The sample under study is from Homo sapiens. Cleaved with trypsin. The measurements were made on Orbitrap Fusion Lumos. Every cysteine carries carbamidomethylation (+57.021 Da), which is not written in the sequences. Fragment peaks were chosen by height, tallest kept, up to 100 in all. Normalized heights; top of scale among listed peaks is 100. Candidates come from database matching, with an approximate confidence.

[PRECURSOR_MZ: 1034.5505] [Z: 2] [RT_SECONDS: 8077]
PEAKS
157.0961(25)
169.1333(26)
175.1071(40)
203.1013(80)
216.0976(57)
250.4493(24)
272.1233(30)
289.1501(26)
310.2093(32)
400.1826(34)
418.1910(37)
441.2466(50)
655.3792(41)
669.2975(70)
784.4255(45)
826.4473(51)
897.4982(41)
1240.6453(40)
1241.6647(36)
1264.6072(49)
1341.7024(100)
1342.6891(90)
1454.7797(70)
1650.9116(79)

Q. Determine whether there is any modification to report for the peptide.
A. The answer is no.

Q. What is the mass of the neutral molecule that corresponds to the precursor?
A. That works out to 2067.086 Da: (m/z − 1.00728) × 2.

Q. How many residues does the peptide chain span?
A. Peptide length = 18 residues.

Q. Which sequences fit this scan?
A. {"TTSQPVLTSQQIETIFFK": "99%"}

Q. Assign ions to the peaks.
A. 175.1071 = a(2), 203.1013 = b(2), 216.0976 = int. SQ, 272.1233 = b(3)-H2O, 310.2093 = int. PVL, 400.1826 = b(4)-H2O, 418.1910 = b(4), 441.2466 = y(3), 655.3792 = y(5), 784.4255 = y(6), 897.4982 = y(7), 1240.6453 = y(10), 1341.7024 = y(11), 1454.7797 = y(12), 1650.9116 = y(14)